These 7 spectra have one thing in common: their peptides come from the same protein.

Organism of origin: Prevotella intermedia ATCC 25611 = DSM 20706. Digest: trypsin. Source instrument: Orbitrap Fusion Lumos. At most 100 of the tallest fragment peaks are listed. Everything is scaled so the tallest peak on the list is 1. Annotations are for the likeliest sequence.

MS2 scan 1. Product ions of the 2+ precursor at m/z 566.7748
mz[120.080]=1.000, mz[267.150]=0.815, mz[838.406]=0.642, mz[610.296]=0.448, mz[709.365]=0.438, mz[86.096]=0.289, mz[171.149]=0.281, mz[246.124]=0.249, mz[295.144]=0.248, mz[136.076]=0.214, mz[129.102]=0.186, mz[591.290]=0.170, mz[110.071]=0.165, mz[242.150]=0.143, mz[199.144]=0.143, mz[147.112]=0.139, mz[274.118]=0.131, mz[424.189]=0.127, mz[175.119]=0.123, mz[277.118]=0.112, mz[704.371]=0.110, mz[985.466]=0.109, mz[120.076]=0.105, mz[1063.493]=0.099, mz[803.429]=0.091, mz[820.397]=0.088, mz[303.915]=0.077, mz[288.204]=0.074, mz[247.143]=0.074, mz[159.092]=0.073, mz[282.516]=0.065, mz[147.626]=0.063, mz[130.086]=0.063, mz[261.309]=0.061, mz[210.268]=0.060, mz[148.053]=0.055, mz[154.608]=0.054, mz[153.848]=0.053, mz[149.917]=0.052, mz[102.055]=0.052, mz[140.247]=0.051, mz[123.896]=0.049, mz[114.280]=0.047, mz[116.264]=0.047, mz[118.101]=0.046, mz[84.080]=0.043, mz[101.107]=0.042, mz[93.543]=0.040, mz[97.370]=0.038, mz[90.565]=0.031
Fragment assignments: 175.119 = y1, 610.296 = y5, 709.365 = y6, 838.406 = y7, 985.466 = y8, 295.144 = b2, 424.189 = b3, 820.397 = y7-H2O, 267.150 = a2, 277.118 = int FE, 102.055 = E immonium, 120.080 = F immonium, 136.076 = Y immonium
Putative peptide: FFEVGNTYR (confidence 0.99)

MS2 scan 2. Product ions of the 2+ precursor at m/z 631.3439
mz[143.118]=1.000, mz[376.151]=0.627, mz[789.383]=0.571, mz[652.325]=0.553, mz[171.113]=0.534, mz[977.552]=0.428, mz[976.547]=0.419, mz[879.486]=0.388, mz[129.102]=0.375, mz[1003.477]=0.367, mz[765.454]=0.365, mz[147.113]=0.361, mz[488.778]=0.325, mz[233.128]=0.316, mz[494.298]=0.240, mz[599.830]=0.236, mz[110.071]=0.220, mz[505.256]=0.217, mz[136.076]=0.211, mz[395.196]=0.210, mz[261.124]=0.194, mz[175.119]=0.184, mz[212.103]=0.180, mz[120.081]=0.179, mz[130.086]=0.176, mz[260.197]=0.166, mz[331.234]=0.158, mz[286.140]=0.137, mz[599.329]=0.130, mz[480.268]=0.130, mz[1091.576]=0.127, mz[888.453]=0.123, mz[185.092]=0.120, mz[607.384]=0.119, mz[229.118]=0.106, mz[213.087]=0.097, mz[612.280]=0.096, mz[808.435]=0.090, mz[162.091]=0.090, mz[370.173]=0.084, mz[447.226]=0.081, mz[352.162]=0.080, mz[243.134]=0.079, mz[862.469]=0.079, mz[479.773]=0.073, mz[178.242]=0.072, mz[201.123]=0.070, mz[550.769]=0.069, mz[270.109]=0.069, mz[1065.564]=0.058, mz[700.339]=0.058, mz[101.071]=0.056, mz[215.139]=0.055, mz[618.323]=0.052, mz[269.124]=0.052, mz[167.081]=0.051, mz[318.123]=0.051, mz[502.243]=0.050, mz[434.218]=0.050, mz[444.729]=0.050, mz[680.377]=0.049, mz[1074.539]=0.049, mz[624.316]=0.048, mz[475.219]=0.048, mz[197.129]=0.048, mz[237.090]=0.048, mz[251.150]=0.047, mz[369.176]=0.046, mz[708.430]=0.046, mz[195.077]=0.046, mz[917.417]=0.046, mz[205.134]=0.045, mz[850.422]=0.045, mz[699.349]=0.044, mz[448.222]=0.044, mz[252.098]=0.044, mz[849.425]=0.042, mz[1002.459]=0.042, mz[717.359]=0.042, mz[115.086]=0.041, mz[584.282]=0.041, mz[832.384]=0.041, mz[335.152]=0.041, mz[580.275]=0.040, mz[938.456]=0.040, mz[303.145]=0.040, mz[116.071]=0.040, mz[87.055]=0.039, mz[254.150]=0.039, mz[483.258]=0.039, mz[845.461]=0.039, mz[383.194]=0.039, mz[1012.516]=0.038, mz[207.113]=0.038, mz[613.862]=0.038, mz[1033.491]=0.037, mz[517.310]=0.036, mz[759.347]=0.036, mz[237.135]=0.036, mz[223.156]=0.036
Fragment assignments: 147.113 = y1, 260.197 = y2, 331.234 = y3, 494.298 = y4, 607.384 = y5, 708.430 = y6, 765.454 = y7, 879.486 = y8, 976.547 = y9, 488.778 = y9++, 1091.576 = y10, 171.113 = b2, 286.140 = b3, 383.194 = b4, 129.102 = y1-H2O, 130.086 = y1-NH3, 862.469 = y8-NH3, 479.773 = y9-H2O++, 480.268 = y9-NH3++, 1074.539 = y10-NH3, 143.118 = a2, 269.124 = int PNG, 370.173 = int PNGT, 483.258 = int PNGTI, 87.055 = N immonium, 136.076 = Y immonium, 977.552 = y9 13C
Putative peptide: GIDPNGTIYALK (confidence 0.99)

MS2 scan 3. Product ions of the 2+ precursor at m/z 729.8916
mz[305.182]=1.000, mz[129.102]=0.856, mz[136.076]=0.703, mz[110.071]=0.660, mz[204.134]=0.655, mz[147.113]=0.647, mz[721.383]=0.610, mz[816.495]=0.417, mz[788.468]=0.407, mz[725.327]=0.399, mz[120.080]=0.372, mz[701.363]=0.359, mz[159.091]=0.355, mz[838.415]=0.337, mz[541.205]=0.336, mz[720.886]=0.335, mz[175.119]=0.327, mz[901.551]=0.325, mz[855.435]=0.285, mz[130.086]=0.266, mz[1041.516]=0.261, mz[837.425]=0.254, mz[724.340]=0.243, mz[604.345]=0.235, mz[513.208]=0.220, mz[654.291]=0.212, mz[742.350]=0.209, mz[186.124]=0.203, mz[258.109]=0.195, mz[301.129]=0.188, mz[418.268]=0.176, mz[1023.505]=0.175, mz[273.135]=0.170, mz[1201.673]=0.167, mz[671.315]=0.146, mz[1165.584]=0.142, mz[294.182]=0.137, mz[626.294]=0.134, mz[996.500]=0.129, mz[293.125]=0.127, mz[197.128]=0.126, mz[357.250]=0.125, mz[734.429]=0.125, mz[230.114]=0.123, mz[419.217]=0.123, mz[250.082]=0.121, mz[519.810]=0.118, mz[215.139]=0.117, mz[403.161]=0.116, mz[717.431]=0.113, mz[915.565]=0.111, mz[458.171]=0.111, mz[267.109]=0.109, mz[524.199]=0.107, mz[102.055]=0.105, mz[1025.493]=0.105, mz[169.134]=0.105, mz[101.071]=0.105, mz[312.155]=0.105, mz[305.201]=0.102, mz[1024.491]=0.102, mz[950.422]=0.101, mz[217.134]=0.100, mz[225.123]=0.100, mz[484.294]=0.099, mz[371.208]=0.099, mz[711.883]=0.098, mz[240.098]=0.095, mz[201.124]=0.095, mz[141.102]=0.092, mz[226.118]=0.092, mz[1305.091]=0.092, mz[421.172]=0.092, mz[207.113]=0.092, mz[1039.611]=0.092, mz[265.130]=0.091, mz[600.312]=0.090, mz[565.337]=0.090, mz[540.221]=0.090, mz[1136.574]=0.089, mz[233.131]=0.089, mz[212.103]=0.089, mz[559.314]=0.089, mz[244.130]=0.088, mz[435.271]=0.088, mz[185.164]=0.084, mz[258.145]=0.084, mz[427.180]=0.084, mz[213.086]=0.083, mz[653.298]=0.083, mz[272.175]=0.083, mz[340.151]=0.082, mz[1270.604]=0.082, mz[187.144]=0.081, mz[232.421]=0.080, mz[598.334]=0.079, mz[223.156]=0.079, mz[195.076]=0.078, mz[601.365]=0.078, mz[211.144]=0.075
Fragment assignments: 147.113 = y1, 204.134 = y2, 305.182 = y3, 418.268 = y4, 604.345 = y5, 717.431 = y6, 788.468 = y7, 901.551 = y8, 519.810 = y9++, 1201.673 = y10, 258.109 = b2, 421.172 = b3, 671.315 = b5, 742.350 = b6, 855.435 = b7, 1041.516 = b8, 129.102 = y1-H2O, 130.086 = y1-NH3, 186.124 = y2-H2O, 240.098 = b2-H2O, 403.161 = b3-H2O, 540.221 = b4-H2O, 541.205 = b4-NH3, 654.291 = b5-NH3, 724.340 = b6-H2O, 725.327 = b6-NH3, 837.425 = b7-H2O, 838.415 = b7-NH3, 419.217 = b7-H2O++, 1023.505 = b8-H2O, 1024.491 = b8-NH3, 101.071 = a1, 230.114 = a2, 720.886 = parent-H2O++, 721.383 = parent-NH3++, 187.144 = int IT-CO, 197.128 = int IT-H2O, 215.139 = int IT, 273.135 = int YH-CO, 301.129 = int YH, 371.208 = int ALW, 435.271 = int HLAL, 484.294 = int LALW, 102.055 = E immonium, 110.071 = H immonium, 136.076 = Y immonium, 159.091 = W immonium, 1025.493 = b8-NH3 13C
Putative peptide: QEYHLALWITGK (confidence 0.99)

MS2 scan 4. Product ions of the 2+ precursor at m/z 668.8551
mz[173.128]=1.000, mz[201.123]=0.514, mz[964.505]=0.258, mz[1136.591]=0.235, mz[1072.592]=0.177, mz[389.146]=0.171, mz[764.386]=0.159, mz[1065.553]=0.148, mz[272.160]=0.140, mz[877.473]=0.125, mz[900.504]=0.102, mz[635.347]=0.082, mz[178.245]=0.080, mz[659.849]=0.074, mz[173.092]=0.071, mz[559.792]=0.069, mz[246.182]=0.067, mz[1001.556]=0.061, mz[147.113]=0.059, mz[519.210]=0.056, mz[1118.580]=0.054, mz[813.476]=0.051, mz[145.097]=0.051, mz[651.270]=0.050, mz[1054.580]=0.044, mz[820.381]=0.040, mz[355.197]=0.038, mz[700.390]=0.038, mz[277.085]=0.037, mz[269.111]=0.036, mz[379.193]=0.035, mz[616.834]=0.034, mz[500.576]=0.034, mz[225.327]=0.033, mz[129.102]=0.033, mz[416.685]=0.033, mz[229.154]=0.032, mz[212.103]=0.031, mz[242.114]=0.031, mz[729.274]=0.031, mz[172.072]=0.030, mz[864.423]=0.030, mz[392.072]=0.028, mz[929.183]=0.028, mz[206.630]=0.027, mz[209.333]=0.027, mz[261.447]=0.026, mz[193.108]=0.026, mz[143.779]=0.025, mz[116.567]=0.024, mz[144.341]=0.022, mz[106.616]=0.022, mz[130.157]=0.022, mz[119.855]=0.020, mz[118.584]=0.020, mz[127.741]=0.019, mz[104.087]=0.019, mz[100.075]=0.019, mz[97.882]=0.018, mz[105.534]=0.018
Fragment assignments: 147.113 = y1, 246.182 = y2, 635.347 = y5, 764.386 = y6, 877.473 = y7, 964.505 = y8, 1065.553 = y9, 1136.591 = y10, 201.123 = b2, 272.160 = b3, 129.102 = y1-H2O, 229.154 = y2-NH3, 700.390 = y6-CH4SO, 813.476 = y7-CH4SO, 900.504 = y8-CH4SO, 1001.556 = y9-CH4SO, 1072.592 = y10-CH4SO, 1118.580 = y10-H2O, 559.792 = y10-H2O++, 616.834 = y11-NH3++, 355.197 = b4-H2O, 173.128 = a2, 659.849 = parent-H2O++, 145.097 = int AT-CO, 173.092 = int AT, 277.085 = int EM[+15.9949], 519.210 = int LEM[+15.9949]E
Putative peptide: SIATSLEM[+15.9949]EIVK (confidence 0.99)

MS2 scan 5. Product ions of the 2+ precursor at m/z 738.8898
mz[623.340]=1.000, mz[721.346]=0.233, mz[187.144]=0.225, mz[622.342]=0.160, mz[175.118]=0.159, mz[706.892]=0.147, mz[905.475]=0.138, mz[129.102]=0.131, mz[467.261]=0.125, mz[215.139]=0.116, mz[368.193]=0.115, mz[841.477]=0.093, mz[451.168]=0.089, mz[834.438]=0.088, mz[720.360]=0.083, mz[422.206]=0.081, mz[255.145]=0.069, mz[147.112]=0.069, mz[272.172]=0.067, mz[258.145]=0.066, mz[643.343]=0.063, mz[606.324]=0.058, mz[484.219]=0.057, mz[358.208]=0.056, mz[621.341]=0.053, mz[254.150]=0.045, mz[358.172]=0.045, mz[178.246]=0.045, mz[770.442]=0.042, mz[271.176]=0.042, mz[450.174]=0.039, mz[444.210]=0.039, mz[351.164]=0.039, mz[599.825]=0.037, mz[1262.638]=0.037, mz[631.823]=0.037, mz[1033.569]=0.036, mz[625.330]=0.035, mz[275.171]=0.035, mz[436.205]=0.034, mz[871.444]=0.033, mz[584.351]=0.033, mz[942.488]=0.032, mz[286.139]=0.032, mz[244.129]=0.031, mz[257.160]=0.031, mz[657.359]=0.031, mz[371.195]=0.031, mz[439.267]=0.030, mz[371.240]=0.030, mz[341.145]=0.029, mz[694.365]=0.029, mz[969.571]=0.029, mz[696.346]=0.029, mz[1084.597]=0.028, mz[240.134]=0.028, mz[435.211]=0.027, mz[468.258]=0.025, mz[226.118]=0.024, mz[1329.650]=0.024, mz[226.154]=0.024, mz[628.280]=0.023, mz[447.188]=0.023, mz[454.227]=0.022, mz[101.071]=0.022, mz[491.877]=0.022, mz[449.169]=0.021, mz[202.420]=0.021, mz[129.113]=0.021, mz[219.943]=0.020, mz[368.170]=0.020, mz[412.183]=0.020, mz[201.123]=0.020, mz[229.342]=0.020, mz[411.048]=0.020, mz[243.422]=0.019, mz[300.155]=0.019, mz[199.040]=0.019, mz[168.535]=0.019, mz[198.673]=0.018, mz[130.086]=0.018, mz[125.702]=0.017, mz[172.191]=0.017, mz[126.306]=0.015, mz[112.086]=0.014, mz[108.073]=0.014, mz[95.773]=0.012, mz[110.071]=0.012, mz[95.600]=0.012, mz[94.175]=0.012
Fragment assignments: 147.112 = y1, 275.171 = y2, 422.206 = y3, 606.324 = y5, 834.438 = y7, 905.475 = y8, 1033.569 = y9, 1262.638 = y11, 631.823 = y11++, 215.139 = b2, 444.210 = b4, 643.343 = b6, 871.444 = b8, 942.488 = b9, 129.102 = y1-H2O, 130.086 = y1-NH3, 257.160 = y2-H2O, 258.145 = y2-NH3, 358.208 = y3-CH4SO, 657.359 = y6-CH4SO, 770.442 = y7-CH4SO, 841.477 = y8-CH4SO, 969.571 = y9-CH4SO, 1084.597 = y10-CH4SO, 599.825 = y11-CH4SO++, 625.330 = b6-H2O, 187.144 = a2, 706.892 = parent-CH4SO++, 300.155 = int AID, 358.172 = int NDK, 371.195 = int AIDA, 447.188 = int DAIM[+15.9949], 101.071 = Q immonium
Putative peptide: TLNDKAIDAIM[+15.9949]QK (confidence 0.99)

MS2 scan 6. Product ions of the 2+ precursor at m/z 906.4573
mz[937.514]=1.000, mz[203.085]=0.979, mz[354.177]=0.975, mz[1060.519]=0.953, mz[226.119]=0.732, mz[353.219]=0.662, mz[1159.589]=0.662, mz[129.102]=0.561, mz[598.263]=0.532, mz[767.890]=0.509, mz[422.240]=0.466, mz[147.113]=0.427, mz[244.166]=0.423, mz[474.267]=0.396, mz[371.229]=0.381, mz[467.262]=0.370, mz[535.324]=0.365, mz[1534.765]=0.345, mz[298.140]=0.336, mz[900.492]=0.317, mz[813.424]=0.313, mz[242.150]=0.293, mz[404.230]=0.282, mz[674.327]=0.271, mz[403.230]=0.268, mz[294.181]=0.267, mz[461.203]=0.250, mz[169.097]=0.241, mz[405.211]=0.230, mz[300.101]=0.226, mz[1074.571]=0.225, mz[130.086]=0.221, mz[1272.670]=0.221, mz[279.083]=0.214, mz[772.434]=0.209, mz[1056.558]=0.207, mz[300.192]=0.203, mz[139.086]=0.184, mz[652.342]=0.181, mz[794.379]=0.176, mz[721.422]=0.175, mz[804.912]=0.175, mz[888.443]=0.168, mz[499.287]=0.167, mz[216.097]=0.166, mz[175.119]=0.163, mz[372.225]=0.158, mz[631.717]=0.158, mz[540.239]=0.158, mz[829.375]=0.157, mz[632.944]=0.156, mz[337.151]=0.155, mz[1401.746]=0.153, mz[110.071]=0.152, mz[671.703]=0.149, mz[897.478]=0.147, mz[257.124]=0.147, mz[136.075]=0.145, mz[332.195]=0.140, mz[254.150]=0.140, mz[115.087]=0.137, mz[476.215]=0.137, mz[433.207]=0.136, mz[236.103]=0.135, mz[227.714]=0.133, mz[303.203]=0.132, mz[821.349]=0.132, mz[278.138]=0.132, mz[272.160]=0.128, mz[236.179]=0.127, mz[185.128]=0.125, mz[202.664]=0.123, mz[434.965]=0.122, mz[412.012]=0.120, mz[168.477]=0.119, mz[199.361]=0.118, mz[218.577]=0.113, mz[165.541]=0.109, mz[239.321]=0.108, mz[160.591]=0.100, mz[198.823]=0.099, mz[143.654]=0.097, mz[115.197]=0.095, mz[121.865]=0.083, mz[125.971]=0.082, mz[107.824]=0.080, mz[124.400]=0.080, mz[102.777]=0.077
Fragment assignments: 147.113 = y1, 332.195 = y3, 403.230 = y4, 474.267 = y5, 772.434 = y8, 422.240 = y9++, 900.492 = y10, 1060.519 = y11, 1159.589 = y12, 1272.670 = y13, 813.424 = y16++, 540.239 = b5, 129.102 = y1-H2O, 130.086 = y1-NH3, 804.912 = y16-NH3++, 257.124 = int AAN, 354.177 = int PQQ, 467.262 = int PQQI
Putative peptide: GEPQQIVC[+57.0215]GAANIAAGQK (confidence 0.99)

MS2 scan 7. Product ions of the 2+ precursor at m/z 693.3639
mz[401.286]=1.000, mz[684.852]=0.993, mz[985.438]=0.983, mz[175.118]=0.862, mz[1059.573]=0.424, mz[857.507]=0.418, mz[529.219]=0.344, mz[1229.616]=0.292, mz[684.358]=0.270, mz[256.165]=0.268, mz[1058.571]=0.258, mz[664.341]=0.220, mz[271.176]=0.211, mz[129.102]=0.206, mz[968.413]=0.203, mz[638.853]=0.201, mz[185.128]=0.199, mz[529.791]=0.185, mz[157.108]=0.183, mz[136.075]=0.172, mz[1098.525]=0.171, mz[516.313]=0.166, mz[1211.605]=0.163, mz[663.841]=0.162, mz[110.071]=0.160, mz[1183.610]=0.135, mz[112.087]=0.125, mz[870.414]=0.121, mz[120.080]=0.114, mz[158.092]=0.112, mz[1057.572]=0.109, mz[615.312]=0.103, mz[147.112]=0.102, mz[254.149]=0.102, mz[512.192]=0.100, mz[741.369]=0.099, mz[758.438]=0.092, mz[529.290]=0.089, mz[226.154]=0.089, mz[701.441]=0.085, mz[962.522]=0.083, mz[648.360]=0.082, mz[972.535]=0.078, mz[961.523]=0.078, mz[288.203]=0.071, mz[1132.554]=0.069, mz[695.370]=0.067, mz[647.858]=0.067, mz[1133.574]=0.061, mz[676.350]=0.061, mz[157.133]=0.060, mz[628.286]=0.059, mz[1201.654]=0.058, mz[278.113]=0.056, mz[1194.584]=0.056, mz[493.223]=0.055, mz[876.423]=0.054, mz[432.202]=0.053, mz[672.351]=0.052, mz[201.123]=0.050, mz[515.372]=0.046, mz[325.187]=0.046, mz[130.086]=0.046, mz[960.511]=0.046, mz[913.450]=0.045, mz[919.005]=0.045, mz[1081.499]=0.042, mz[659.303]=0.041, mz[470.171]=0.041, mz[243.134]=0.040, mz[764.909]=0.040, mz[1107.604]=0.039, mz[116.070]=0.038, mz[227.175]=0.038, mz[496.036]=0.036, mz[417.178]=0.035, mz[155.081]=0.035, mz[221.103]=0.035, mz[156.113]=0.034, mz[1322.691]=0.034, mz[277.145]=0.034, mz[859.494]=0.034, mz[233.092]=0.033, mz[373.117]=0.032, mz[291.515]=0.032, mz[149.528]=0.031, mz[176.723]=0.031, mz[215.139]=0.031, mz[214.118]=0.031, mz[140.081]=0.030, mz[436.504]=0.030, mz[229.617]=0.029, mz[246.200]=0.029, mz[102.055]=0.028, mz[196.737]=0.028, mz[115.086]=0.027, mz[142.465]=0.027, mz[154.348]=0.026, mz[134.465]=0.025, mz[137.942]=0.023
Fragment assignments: 175.118 = y1, 288.203 = y2, 401.286 = y3, 516.313 = y4, 758.438 = y6, 857.507 = y7, 972.535 = y8, 1229.616 = y10, 615.312 = y10++, 529.219 = b4, 628.286 = b5, 741.369 = b6, 870.414 = b7, 985.438 = b8, 493.223 = b8++, 1098.525 = b9, 1211.605 = b10, 157.108 = y1-H2O, 158.092 = y1-NH3, 271.176 = y2-NH3, 512.192 = b4-NH3, 968.413 = b8-NH3, 1081.499 = b9-NH3, 1194.584 = b10-NH3, 1183.610 = a10, 684.358 = parent-H2O++, 684.852 = parent-NH3++, 215.139 = int IE-CO, 227.175 = int IL, 243.134 = int IE, 373.117 = int PC[+57.0215]D, 102.055 = E immonium, 112.087 = R-NH3 immonium
Putative peptide: RPC[+57.0215]DVIEDILR (confidence 0.99)

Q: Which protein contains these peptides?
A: Phenylalanine--tRNA ligase beta subunit (pheT, A0A2A6EHW7).

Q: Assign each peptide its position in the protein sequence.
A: GEPQQIVCGAANIAAGQK (75-92), GIDPNGTIYALK (376-387), SIATSLEMEIVK (440-451), RPCDVIEDILR (470-480), FFEVGNTYR (588-596), QEYHLALWITGK (613-624), TLNDKAIDAIMQK (796-808).

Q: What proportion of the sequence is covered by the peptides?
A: 87/822 residues (11%).